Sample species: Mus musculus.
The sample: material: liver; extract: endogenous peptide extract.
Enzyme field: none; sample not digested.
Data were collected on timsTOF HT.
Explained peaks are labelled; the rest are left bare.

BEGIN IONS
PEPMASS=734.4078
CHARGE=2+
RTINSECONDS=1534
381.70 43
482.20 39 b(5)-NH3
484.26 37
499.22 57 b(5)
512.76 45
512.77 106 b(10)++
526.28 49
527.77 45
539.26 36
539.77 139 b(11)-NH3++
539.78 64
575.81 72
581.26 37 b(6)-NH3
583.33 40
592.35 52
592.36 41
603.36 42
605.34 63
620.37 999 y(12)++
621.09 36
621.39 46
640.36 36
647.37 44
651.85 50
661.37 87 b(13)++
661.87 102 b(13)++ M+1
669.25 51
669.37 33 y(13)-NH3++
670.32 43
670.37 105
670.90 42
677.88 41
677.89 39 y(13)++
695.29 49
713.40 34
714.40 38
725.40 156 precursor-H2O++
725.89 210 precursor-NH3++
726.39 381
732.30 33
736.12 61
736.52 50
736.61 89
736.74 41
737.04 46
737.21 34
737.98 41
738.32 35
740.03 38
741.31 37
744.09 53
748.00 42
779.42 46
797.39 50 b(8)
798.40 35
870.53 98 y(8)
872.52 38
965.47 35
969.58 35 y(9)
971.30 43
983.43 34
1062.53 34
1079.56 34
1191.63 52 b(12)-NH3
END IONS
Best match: [Acetyl]-ADGGRVAQARALLQ, almost certain
Mass error: +3.9 ppm
Matched intensity: 47%
Cleavages seen: 7 of 13
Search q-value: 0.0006
Source protein: D-aminoacyl-tRNA deacylase 2 (Dtd2, Q8BHA3)
Order not fixed by the main ion series: G3-R5, A7-Q8, A9-R10, A11-L13